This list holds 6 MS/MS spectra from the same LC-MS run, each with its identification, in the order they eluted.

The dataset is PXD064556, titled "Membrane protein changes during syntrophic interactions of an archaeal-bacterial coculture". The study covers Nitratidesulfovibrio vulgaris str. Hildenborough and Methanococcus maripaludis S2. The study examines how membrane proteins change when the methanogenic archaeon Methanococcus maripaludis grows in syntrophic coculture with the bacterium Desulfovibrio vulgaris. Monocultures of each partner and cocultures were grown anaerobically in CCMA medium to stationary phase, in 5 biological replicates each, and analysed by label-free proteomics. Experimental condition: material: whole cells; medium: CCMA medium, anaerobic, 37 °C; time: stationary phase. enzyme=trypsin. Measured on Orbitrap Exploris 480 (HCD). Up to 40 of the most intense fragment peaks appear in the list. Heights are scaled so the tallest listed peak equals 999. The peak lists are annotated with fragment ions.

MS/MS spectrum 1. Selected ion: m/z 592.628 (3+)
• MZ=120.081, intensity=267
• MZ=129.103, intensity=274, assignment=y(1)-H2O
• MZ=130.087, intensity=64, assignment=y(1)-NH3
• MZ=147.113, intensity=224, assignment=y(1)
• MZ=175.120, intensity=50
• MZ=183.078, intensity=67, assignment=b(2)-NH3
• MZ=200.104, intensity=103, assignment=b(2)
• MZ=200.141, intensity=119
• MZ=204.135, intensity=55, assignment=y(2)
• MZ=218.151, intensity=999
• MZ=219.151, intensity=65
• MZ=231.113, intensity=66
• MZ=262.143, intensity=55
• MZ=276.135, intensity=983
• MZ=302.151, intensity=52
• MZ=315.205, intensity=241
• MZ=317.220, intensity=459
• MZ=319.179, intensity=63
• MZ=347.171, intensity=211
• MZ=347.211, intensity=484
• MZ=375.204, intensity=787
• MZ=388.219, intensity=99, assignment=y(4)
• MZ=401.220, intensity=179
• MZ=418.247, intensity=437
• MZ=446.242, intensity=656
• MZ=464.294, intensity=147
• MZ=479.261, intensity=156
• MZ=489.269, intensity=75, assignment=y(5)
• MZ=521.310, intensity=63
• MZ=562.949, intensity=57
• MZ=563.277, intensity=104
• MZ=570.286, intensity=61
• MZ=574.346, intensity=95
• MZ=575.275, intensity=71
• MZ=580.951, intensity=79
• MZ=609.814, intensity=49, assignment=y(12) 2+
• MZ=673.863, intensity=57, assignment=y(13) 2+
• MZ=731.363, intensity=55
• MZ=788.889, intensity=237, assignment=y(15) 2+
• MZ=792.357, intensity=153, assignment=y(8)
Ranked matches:
* AQDDKGKLQGMDTPSGK [probable]
Share of listed intensity explained: 17%; Backbone bonds with an ion: 8 of 16; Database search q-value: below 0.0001

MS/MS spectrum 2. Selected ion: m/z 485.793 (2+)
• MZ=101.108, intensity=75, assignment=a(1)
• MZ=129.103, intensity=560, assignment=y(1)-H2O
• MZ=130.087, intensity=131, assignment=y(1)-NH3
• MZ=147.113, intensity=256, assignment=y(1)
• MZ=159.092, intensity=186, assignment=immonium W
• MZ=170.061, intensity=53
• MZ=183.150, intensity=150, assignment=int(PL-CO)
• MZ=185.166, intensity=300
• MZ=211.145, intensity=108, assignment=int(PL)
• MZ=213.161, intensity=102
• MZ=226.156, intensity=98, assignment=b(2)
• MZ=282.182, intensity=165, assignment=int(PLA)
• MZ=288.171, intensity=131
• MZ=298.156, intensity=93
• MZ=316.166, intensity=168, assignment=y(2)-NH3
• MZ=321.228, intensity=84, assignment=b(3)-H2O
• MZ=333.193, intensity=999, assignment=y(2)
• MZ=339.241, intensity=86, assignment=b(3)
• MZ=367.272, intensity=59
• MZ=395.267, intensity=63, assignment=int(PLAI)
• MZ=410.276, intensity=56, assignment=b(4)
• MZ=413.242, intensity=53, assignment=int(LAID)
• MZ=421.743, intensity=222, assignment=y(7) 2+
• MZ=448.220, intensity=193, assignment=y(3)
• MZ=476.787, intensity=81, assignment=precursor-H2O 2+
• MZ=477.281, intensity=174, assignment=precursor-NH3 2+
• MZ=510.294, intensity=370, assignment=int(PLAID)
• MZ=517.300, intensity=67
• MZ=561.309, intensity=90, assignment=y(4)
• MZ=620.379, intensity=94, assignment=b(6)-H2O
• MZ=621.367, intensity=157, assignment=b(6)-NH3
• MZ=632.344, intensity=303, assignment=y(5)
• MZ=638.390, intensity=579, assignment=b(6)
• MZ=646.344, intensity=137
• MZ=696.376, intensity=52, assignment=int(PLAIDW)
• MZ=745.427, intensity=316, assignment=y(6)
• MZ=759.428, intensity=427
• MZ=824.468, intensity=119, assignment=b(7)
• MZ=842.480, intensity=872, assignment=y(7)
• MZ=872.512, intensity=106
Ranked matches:
* KPLAIDWK [confident]
Share of listed intensity explained: 82%; Backbone bonds with an ion: 7 of 7; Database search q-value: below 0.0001

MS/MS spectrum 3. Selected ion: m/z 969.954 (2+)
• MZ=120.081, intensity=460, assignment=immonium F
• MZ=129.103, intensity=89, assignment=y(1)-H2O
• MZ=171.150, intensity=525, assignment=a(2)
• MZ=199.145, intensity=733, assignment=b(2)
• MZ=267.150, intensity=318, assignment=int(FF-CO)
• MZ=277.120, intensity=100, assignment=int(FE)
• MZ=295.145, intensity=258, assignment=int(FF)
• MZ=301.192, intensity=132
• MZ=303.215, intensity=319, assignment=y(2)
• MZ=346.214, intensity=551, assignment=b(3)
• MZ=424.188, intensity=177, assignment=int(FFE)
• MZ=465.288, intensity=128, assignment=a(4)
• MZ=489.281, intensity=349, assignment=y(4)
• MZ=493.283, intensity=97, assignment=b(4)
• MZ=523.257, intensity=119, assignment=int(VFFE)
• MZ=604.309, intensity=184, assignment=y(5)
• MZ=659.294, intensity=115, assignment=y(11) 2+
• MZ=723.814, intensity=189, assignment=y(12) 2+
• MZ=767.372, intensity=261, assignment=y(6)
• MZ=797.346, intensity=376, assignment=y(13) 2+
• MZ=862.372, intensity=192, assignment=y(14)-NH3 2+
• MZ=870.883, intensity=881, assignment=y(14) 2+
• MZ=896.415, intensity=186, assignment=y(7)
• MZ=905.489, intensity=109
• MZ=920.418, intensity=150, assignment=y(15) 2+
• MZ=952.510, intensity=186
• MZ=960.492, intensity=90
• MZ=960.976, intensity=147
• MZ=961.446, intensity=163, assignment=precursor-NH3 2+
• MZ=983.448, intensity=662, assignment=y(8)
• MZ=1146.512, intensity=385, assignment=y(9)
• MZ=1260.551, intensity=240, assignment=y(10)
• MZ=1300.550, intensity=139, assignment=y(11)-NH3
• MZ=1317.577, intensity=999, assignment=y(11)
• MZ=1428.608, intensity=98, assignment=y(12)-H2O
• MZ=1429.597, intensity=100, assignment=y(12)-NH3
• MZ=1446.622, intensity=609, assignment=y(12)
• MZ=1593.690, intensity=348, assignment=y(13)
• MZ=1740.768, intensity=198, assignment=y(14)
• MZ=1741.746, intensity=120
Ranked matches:
* VVFFEGNYSEYDADRK [confident]
Share of listed intensity explained: 93%; Backbone bonds with an ion: 13 of 15; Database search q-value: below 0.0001

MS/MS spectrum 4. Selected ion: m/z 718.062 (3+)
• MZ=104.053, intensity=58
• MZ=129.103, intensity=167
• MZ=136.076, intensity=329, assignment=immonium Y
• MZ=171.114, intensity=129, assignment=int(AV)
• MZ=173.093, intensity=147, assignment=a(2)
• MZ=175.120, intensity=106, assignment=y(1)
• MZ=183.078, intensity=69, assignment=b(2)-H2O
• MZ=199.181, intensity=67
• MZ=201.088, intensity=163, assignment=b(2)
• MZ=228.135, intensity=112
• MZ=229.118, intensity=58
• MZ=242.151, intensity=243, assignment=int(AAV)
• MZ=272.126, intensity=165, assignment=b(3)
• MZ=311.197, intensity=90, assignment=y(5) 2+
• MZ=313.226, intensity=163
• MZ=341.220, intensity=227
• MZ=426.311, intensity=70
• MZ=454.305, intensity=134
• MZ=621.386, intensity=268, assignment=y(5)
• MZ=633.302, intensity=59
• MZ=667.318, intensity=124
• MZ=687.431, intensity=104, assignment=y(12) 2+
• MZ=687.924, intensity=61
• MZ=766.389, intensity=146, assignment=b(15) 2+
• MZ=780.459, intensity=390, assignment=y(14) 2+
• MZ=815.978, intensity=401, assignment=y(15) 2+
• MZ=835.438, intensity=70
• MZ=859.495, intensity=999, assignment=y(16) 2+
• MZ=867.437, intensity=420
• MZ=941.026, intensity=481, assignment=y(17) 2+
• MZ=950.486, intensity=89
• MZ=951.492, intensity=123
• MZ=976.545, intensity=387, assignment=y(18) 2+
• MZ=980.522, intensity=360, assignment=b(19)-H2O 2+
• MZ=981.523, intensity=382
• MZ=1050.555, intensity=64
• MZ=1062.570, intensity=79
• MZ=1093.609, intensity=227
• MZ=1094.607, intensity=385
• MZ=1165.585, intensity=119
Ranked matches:
* EAAYSAGELRLEAAVPHLVR [probable]
Share of listed intensity explained: 60%; Backbone bonds with an ion: 8 of 19; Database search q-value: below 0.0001

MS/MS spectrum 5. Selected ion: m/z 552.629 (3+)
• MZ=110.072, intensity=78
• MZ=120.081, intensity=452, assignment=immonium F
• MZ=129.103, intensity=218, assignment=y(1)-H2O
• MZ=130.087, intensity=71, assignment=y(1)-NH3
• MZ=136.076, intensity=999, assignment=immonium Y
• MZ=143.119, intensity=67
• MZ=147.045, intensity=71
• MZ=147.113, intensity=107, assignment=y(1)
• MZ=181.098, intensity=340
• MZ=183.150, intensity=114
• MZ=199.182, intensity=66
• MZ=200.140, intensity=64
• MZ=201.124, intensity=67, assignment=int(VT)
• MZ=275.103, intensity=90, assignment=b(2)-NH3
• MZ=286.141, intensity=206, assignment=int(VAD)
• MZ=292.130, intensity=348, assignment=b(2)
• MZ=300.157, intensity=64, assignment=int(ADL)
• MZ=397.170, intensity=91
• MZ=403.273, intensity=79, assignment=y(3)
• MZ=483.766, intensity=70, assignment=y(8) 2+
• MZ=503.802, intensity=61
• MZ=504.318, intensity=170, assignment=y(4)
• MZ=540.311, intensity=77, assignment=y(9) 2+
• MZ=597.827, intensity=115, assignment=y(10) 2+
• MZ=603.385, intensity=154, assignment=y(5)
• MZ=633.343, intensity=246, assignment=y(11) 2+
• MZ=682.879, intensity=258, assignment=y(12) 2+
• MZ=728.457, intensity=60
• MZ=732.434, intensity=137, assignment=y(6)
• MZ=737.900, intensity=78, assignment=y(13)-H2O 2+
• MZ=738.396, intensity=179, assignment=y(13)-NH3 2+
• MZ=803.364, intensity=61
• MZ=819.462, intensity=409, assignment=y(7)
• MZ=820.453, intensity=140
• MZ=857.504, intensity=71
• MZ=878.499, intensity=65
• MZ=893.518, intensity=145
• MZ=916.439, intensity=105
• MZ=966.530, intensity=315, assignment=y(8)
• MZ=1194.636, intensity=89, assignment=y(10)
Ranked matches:
* YQVADLFSEVTKQK [confident]
Share of listed intensity explained: 76%; Backbone bonds with an ion: 11 of 13; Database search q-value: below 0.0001

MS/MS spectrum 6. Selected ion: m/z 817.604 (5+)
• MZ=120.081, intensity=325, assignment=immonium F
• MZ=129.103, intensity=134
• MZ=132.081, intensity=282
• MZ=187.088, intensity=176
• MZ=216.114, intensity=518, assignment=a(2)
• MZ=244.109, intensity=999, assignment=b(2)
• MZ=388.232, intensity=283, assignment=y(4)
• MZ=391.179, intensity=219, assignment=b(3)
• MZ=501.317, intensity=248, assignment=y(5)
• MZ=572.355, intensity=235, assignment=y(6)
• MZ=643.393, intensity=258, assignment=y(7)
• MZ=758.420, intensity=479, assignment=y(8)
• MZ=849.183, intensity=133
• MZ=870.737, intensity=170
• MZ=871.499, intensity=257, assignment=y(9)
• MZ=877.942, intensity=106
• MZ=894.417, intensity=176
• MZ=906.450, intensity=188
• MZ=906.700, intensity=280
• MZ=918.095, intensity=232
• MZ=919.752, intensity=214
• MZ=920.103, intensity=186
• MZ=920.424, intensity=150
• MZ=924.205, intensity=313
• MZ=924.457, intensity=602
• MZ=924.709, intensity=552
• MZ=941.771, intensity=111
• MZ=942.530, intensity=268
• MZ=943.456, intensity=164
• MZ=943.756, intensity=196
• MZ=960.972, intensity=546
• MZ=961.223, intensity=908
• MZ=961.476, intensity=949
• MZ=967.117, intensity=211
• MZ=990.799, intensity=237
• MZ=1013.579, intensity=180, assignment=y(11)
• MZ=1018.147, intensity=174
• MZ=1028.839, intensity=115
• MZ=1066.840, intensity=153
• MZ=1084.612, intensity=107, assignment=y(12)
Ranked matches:
* GWFADDTPARFEAYGWHVVRDVDGHDAAALDAALAAAR [probable]
Share of listed intensity explained: 34%; Backbone bonds with an ion: 10 of 37; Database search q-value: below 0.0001